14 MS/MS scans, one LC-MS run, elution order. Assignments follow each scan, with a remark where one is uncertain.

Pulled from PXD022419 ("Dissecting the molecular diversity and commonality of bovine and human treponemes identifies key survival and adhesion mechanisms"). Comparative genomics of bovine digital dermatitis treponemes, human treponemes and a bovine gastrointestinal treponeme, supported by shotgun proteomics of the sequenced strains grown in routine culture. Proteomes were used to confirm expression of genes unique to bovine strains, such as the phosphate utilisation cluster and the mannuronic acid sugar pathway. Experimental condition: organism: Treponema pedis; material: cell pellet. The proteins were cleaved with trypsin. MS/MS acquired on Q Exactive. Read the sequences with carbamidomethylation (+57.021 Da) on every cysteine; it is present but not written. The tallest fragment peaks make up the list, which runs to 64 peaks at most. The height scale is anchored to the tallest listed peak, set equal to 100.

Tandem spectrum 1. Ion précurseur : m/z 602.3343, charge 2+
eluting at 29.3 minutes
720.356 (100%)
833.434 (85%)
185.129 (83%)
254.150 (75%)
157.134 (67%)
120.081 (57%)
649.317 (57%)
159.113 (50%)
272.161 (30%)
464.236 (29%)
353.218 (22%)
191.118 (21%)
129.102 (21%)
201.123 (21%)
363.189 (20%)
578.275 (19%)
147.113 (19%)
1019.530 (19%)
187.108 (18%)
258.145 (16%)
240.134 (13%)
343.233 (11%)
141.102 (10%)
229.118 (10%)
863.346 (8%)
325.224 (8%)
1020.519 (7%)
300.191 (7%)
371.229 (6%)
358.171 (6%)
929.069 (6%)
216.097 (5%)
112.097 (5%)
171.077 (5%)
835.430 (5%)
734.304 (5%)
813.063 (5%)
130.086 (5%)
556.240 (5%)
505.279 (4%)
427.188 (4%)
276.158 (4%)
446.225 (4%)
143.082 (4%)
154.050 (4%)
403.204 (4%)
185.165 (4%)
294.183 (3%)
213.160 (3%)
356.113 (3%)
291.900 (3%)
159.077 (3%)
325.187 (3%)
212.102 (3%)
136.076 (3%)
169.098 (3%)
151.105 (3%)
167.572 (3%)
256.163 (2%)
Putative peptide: LASVIAANTSEK - 99%
Intensity explained: 77%
Protein: Sigma factor regulatory protein (TPE_1494, S6A8K5)
Position in protein: 511-522
Labelled peaks: y7+ = 720.356 | y8+ = 833.434 | b2+ = 185.129 | b3-H2O+ = 254.150 | a2+ = 157.134 | y6+ = 649.317 | int. SV-CO = 159.113 | b3+ = 272.161 | y4+ = 464.236 | b4-H2O+ = 353.218 | y1-H2O+ = 129.102 | y3+ = 363.189 | y5+ = 578.275 | y1+ = 147.113 | y10+ = 1019.530 | int. SV = 187.108 | y2-H2O+ = 258.145 | a4+ = 343.233 | int. SVI = 300.191 | b4+ = 371.229 | int. AANT = 358.171 | int. NT = 216.097 | y1-NH3+ = 130.086 | y2+ = 276.158 | y4-H2O+ = 446.225 | int. AA = 143.082 | int. VI-CO = 185.165 | int. VI = 213.160 | int. AS = 159.077 | int. SV-H2O = 169.098

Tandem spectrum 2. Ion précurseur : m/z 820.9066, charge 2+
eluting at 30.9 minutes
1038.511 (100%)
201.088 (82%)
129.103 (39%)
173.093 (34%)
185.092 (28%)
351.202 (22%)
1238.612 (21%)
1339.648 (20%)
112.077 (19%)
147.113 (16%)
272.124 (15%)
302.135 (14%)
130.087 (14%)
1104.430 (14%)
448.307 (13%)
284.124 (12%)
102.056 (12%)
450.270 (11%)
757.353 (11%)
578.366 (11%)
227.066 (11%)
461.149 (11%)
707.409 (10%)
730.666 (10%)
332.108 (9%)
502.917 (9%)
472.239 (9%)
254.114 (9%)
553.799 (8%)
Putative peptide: AETTSLSEDEKVGFK - 99%
Intensity explained: 72%
Protein: Chaperonin GroEL (groEL, S5ZQ70)
Position in protein: 428-442
Labelled peaks: y9+ = 1038.511 | b2+ = 201.088 | y1-H2O+ = 129.103 | a2+ = 173.093 | y3+ = 351.202 | y11+ = 1238.612 | y1+ = 147.113 | b3+ = 302.135 | y1-NH3+ = 130.087 | b3-H2O+ = 284.124 | E immonium = 102.056 | y4+ = 450.270 | y5+ = 578.366 | int. SEDE = 461.149 | y6+ = 707.409 | int. SED = 332.108 | int. DEKV = 472.239

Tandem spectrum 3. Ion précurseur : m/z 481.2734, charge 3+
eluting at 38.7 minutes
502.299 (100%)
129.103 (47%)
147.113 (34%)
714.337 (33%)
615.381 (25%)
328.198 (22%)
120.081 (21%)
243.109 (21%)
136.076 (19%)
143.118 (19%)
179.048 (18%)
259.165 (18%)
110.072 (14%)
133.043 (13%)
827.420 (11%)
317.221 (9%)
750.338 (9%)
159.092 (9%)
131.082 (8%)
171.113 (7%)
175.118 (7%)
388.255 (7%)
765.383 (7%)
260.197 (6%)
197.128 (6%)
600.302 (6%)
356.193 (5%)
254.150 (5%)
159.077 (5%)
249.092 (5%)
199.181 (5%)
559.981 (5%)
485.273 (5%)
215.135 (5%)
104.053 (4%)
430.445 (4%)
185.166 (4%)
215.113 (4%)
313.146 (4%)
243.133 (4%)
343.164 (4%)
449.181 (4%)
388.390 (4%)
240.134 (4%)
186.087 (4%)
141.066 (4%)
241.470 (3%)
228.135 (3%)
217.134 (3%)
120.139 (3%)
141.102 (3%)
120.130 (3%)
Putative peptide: KENIDGGLIGGAGLK - 99%
Intensity explained: 53%
Protein: Triosephosphate isomerase (tpiA, S6A998)
Position in protein: 224-238
Labelled peaks: y6+ = 502.299 | y1-H2O+ = 129.103 | y1+ = 147.113 | b7+ = 714.337 | y7+ = 615.381 | int. GGAG = 243.109 | b8+ = 827.420 | y3+ = 317.221 | y4+ = 388.255 | y2+ = 260.197 | b5+ = 600.302 | b4+ = 485.273 | int. NID = 343.164 | b2-H2O+ = 240.134 | int. GGA = 186.087 | int. GGL = 228.135

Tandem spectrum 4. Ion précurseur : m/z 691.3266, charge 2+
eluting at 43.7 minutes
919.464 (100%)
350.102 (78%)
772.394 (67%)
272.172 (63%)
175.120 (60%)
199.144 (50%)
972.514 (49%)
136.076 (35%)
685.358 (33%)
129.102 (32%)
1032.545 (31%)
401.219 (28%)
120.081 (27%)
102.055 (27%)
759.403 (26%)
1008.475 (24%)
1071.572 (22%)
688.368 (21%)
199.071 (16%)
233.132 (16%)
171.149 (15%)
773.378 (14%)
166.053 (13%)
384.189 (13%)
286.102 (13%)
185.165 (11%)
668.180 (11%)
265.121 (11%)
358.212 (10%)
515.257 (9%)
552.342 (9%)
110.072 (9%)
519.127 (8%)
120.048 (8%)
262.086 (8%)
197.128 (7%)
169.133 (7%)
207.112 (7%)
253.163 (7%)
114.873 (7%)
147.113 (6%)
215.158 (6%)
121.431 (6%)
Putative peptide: SDM[Oxidation]IFSGINPER - 99%
Intensity explained: 48%
Protein: CTP synthase (pyrG, S5ZJN6)
Position in protein: 490-501
Labelled peaks: y8+ = 919.464 | b3+ = 350.102 | y7+ = 772.394 | y1+ = 175.120 | y6+ = 685.358 | y9+ = 1032.545 | y3+ = 401.219 | F immonium = 120.081 | E immonium = 102.055 | y3-NH3+ = 384.189 | b3-CH4SO+ = 286.102 | y4+ = 515.257

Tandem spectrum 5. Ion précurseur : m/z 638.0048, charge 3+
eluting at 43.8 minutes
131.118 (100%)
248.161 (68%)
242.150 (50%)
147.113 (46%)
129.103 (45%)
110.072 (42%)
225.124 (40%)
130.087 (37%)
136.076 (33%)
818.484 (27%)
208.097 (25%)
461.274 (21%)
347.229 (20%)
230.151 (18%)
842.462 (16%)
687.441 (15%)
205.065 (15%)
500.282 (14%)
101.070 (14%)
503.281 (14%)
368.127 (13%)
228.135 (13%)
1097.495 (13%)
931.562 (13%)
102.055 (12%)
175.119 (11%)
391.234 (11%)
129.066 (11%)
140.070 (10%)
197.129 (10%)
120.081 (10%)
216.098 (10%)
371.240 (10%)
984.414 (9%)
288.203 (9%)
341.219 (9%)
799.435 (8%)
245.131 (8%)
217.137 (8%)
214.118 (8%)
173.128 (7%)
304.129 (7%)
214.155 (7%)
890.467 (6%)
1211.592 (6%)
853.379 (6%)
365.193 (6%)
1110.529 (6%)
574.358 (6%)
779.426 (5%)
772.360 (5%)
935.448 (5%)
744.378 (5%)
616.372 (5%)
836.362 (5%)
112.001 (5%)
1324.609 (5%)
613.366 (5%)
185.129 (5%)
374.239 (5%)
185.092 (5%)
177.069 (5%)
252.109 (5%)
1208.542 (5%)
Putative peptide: LQTNGTDNHLMLINVTK - 99%
Intensity explained: 54%
Protein: Serine hydroxymethyltransferase (glyA, S6A353)
Position in protein: 370-386
Labelled peaks: y2+ = 248.161 | b2+ = 242.150 | y1+ = 147.113 | y1-H2O+ = 129.103 | H immonium = 110.072 | b2-NH3+ = 225.124 | y1-NH3+ = 130.087 | y7+ = 818.484 | y4+ = 461.274 | y3+ = 347.229 | y2-H2O+ = 230.151 | y6+ = 687.441 | Q immonium = 101.070 | int. IN = 228.135 | y8+ = 931.562 | int. TN = 216.098 | int. LIN = 341.219 | int. LM = 245.131 | int. LM-CO = 217.137 | int. NV = 214.118 | a2+ = 214.155 | int. NHL = 365.193 | y5+ = 574.358 | int. NH = 252.109 | b11-NH3+ = 1208.542
Further peaks fit a co-eluting peptide: M[Oxidation]GYQYIENLK, charge 2, m/z 637.81; its peaks: b2+ = 205.065 | b3+ = 368.127 | y3+ = 374.239 | y4+ = 503.281 | y5+ = 616.372 | y6+ = 779.426

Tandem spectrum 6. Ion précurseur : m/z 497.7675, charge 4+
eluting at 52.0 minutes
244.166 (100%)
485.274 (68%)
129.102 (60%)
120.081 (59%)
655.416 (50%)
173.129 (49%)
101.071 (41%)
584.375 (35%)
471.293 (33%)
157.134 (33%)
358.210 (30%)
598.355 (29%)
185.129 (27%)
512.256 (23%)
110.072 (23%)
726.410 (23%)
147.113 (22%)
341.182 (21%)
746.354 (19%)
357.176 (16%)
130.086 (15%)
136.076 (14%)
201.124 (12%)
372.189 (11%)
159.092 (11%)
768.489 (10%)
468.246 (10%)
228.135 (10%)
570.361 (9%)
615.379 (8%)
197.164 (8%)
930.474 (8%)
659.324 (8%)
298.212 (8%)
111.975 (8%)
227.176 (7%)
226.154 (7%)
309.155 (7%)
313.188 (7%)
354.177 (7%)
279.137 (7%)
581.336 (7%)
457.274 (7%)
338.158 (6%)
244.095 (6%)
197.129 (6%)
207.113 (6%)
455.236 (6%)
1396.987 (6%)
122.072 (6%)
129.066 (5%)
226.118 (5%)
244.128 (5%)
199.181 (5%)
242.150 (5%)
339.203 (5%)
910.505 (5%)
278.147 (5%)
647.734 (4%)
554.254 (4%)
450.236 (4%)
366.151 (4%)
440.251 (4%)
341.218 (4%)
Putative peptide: SLDKIDVSSIALSFGGGGHK - 90%
Intensity explained: 29%
Protein: DHH super, subfamily 1 (TPE_2315, S6A915)
Position in protein: 288-307
Labelled peaks: y1-H2O+ = 129.102 | F immonium = 120.081 | a2+ = 173.129 | y6+ = 512.256 | H immonium = 110.072 | y1+ = 147.113 | y8+ = 746.354 | y1-NH3+ = 130.086 | b2+ = 201.124 | y10+ = 930.474 | y7+ = 659.324 | int. IAL = 298.212 | y5+ = 455.236
Further peaks fit a co-eluting peptide: KNEILQLAILNPK, charge 3, m/z 498.64; its peaks: y2+ = 244.166 | y3+ = 358.210 | b3+ = 372.189 | y4+ = 471.293 | b4+ = 485.274 | y5+ = 584.375 | b5+ = 598.355 | y6+ = 655.416 | b6+ = 726.410

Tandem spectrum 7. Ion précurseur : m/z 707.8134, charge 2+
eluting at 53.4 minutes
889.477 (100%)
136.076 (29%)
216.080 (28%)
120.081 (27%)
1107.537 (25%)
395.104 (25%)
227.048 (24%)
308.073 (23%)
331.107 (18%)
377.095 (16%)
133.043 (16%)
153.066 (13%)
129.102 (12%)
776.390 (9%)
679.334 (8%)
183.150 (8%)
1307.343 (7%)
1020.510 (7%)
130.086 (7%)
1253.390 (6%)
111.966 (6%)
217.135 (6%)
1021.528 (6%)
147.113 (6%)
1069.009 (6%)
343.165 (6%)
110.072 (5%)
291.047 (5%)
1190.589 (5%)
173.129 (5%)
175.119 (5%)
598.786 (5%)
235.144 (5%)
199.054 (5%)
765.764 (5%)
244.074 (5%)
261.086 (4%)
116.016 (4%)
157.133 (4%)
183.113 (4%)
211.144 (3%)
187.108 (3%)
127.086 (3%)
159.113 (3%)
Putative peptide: CM[Oxidation]SMPLFREDL - 90%
Intensity explained: 55%
Protein: Arginine deiminase (arcA, S6A2A1)
Position in protein: 399-409
Labelled peaks: y7+ = 889.477 | F immonium = 120.081 | y9+ = 1107.537 | b3+ = 395.104 | b2+ = 308.073 | b3-CH4SO+ = 331.107 | b3-H2O+ = 377.095 | a1+ = 133.043 | y5+ = 679.334 | int. PL-CO = 183.150 | y8+ = 1020.510 | y10-CH4SO+ = 1190.589 | b2-CH4SO+ = 244.074 | int. PL = 211.144

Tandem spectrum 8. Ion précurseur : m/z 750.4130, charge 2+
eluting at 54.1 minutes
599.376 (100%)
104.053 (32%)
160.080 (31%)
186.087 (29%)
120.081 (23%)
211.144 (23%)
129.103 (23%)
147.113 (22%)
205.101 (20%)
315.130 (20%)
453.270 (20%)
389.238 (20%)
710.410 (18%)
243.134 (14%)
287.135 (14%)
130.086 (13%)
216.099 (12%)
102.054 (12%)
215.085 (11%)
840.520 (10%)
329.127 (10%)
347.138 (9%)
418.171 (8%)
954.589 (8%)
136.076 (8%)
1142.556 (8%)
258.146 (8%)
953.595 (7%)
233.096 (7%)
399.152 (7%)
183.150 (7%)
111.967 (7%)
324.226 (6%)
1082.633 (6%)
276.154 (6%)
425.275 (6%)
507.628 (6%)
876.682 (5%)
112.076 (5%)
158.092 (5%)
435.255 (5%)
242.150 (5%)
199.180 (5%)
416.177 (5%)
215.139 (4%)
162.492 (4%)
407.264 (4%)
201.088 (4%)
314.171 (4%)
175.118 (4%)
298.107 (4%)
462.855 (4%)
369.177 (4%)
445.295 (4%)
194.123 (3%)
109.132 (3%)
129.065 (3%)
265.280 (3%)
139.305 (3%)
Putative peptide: MTNAEILQPLLEK - 99%
Intensity explained: 75%
Protein: Uncharacterized protein (TPE_2503, S5ZX02)
Position in protein: 1-13
Labelled peaks: y5+ = 599.376 | M immonium = 104.053 | int. NA = 186.087 | int. PL = 211.144 | y1-H2O+ = 129.103 | y1+ = 147.113 | a2+ = 205.101 | int. NAE = 315.130 | int. PLLE = 453.270 | y3+ = 389.238 | y6-NH3+ = 710.410 | int. EI = 243.134 | int. TNA = 287.135 | y1-NH3+ = 130.086 | int. TN = 216.099 | E immonium = 102.054 | b2-H2O+ = 215.085 | y7+ = 840.520 | b3-H2O+ = 329.127 | b3+ = 347.138 | b4+ = 418.171 | y2-H2O+ = 258.146 | y8+ = 953.595 | b2+ = 233.096 | int. PL-CO = 183.150 | int. PLL = 324.226 | y9+ = 1082.633 | y2+ = 276.154 | int. NA-CO = 158.092 | int. LQ = 242.150 | int. TNAE = 416.177 | int. EI-CO = 215.139 | int. AE = 201.088 | int. AEI = 314.171

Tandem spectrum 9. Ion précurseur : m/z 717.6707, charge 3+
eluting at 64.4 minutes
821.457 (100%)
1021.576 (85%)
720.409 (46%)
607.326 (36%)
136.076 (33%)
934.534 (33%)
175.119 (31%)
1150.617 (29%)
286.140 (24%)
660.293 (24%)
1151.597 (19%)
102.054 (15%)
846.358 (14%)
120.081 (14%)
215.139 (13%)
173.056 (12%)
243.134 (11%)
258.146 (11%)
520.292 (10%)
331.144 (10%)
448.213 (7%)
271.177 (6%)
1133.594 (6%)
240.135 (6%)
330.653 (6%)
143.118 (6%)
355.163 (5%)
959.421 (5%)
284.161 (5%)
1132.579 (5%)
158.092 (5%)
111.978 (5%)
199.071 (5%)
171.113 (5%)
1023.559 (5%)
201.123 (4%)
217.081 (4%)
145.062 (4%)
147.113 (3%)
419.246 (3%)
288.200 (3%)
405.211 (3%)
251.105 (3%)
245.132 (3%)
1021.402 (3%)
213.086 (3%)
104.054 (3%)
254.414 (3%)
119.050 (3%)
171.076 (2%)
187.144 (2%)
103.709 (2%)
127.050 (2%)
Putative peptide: VCAIEVLDYELGEPDESGR - 90%
Intensity explained: 20%
Protein: Oxidoreductase (gltA, S5ZM04)
Position in protein: 395-413
Labelled peaks: Y immonium = 136.076 | y1+ = 175.119 | y6+ = 660.293 | E immonium = 102.054 | y8+ = 846.358 | b3+ = 331.144 | y4+ = 448.213 | y6++ = 330.653 | y1-NH3+ = 158.092
Further peaks fit a co-eluting peptide: DGLESLTLSTMIR, charge 2, m/z 718.38; its peaks: b2+ = 173.056 | b3+ = 286.140 | y3+ = 419.246 | y4+ = 520.292 | y5+ = 607.326 | y6+ = 720.409 | y7+ = 821.457 | y8+ = 934.534 | y9+ = 1021.576 | y10+ = 1150.617

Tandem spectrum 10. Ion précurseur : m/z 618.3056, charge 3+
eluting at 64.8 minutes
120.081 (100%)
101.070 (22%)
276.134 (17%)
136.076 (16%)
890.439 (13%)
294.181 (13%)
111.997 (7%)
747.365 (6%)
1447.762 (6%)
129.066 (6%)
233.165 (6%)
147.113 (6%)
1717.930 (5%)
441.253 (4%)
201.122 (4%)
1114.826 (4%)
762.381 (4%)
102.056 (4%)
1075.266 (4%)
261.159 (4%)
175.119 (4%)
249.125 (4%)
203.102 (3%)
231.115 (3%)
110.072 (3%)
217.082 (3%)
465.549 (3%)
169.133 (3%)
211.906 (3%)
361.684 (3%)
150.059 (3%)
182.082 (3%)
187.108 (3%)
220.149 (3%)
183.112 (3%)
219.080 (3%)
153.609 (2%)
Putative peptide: GAFIMDTQVGAGYTFFK - 90%
Intensity explained: 73%
Protein: Outer membrane protein beta-barrel domain-containing protein (TPE_2784, S6A5C7)
Position in protein: 97-113
Labelled peaks: F immonium = 120.081 | a2+ = 101.070 | b3+ = 276.134 | Y immonium = 136.076 | y8+ = 890.439 | y2+ = 294.181 | b2+ = 129.066 | int. FI-CO = 233.165 | y1+ = 147.113 | y3+ = 441.253 | y6+ = 762.381 | int. FI = 261.159 | int. TF = 249.125 | int. TF-H2O = 231.115 | int. DT = 217.082

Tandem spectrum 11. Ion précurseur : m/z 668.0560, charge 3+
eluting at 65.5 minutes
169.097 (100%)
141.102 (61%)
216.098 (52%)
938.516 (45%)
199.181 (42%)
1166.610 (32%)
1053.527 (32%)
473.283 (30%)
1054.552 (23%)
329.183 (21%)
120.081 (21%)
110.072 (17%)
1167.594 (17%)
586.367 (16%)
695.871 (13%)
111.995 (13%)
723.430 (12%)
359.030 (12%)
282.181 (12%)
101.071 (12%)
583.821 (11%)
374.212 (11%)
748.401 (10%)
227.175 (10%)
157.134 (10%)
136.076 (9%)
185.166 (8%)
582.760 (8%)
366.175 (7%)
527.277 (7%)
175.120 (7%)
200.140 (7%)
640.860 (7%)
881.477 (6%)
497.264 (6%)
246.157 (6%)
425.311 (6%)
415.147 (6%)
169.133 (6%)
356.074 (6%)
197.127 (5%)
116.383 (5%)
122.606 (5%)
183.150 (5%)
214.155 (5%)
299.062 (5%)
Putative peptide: LLPAISQIIDGSAHLVQAR - 99%
Intensity explained: 51%
Protein: Capsular polysaccharide biosynthesis protein (TPE_2560, S5ZQU2)
Position in protein: 105-123
Labelled peaks: int. GSA = 216.098 | y9+ = 938.516 | a2+ = 199.181 | y11+ = 1166.610 | y10+ = 1053.527 | y4+ = 473.283 | int. ISQ = 329.183 | H immonium = 110.072 | y5+ = 586.367 | y13-NH3++ = 695.871 | b7+ = 723.430 | int. LPA = 282.181 | Q immonium = 101.071 | y11++ = 583.821 | y3+ = 374.212 | b2+ = 227.175 | y10++ = 527.277 | y1+ = 175.120 | y2+ = 246.157

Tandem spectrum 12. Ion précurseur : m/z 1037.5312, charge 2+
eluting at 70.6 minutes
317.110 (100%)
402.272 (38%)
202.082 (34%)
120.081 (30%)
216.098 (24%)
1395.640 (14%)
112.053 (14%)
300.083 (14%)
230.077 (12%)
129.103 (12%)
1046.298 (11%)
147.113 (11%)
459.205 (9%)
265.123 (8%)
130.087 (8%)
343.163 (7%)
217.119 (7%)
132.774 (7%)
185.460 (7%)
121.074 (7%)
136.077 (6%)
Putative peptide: SNDINTFIEYTQFVGVVK - 60% or anything else - 40%
Labelled peaks: b3+ = 317.110 | y4+ = 402.272 | b2+ = 202.082 | F immonium = 120.081 | int. NT = 216.098 | b3-NH3+ = 300.083 | int. ND = 230.077 | y1-H2O+ = 129.103 | y1+ = 147.113 | y1-NH3+ = 130.087 | int. NDI = 343.163 | Y immonium = 136.077

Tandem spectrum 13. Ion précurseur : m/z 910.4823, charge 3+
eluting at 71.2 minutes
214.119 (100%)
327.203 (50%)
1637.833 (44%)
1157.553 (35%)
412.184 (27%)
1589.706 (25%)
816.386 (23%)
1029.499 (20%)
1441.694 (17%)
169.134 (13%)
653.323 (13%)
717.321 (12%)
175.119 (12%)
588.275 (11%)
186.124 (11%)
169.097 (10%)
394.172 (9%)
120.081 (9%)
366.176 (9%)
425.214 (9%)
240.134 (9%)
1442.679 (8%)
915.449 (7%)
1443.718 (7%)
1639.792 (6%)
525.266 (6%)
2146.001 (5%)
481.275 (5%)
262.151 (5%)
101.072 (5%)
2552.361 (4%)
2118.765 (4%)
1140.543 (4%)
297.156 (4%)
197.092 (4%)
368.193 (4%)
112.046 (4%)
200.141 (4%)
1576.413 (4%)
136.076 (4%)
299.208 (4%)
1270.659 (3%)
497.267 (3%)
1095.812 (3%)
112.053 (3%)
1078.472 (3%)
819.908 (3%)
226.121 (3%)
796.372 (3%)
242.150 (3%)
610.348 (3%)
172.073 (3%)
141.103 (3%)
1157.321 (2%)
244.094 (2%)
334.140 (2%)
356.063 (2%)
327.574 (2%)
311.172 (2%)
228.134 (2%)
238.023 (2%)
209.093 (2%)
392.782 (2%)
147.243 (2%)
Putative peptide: VNILPAAGDIQPVGNIQNVVEYYSR - 99%
Intensity explained: 74%
Protein: Small ribosomal subunit protein uS4 (rpsD, S6A7T9)
Position in protein: 180-204
Labelled peaks: b2+ = 214.119 | b3+ = 327.203 | y14+ = 1637.833 | y9+ = 1157.553 | int. PAAGD = 412.184 | y6+ = 816.386 | y8+ = 1029.499 | y12+ = 1441.694 | y5+ = 717.321 | y1+ = 175.119 | y4+ = 588.275 | a2+ = 186.124 | int. PA = 169.097 | y3+ = 425.214 | int. PAA = 240.134 | y7+ = 915.449 | int. PAAGDI = 525.266 | int. PVGNI = 481.275 | y2+ = 262.151 | Q immonium = 101.072 | y9-NH3+ = 1140.543 | int. PAAG = 297.156 | b2-NH3+ = 197.092 | int. PVGN = 368.193 | int. NI-CO = 200.141 | Y immonium = 136.076 | a3+ = 299.208 | y10+ = 1270.659 | int. QP = 226.121 | int. IQ = 242.150 | int. GN = 172.073 | int. PA-CO = 141.103 | int. AGD = 244.094 | int. NI = 228.134

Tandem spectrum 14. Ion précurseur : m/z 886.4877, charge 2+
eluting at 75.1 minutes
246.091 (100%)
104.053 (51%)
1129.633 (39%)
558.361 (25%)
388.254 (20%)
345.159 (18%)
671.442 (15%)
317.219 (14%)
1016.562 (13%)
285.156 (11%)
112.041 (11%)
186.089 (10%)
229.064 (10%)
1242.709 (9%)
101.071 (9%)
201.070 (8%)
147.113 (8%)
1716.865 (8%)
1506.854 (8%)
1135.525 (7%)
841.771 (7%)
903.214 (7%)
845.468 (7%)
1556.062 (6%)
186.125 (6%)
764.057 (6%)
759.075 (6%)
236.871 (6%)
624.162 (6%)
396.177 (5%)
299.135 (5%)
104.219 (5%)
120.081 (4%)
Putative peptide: MNVGQILESELGLAGLK - 99%
Intensity explained: 75%
Protein: DNA-directed RNA polymerase subunit beta (rpoB, S6A7Z5)
Position in protein: 982-998
Labelled peaks: b2+ = 246.091 | M immonium = 104.053 | y11+ = 1129.633 | y6+ = 558.361 | y4+ = 388.254 | b3+ = 345.159 | y7+ = 671.442 | y3+ = 317.219 | y10+ = 1016.562 | int. VGQ = 285.156 | int. GQ = 186.089 | b2-NH3+ = 229.064 | y12+ = 1242.709 | Q immonium = 101.071 | y1+ = 147.113